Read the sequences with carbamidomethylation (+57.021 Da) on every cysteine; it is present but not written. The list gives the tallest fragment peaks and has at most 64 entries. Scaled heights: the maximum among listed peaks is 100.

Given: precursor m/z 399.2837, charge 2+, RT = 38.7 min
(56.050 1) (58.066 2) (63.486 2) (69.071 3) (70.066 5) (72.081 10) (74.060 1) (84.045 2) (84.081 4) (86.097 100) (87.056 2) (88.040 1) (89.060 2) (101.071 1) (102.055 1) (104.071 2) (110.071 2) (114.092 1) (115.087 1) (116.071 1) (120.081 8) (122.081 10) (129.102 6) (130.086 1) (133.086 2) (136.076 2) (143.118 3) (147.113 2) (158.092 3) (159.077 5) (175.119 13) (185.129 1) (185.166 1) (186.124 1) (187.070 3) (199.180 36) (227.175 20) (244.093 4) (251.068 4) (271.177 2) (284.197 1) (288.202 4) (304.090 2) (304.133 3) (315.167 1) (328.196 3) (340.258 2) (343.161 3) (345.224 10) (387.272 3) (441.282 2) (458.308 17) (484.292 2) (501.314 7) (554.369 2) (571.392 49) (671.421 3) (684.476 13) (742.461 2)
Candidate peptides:
* IILLGLR (prob. 0.85)
* another sequence or form (prob. 0.15)
Mods: none; Molecular formula: C38H72N10O8; Mass error: -0.8 ppm; Neutral mass: 796.553 Da; Order not shown by the fragments: none
Annotation:
175.119  y_1 +R
288.202  y_2 +L
345.224  y_3 +G
458.308  y_4 +L
571.392  y_5 +L
684.476  y_6 +I
227.175  b_2 +II
340.258  b_3 +L
158.092  y_1-NH3
271.177  y_2-NH3
328.196  y_3-NH3
441.282  y_4-NH3
554.369  y_5-NH3
199.180  a_2
284.197  int. LLG
86.097  Imm-L/I

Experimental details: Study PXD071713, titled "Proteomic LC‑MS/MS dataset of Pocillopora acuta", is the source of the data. The specimen is from Pocillopora acuta. Conditions of this sample: material: whole larvae (pool of 10); time: stage 4 settler. The enzyme used for digestion was trypsin. Measured on Q Exactive HF (HCD).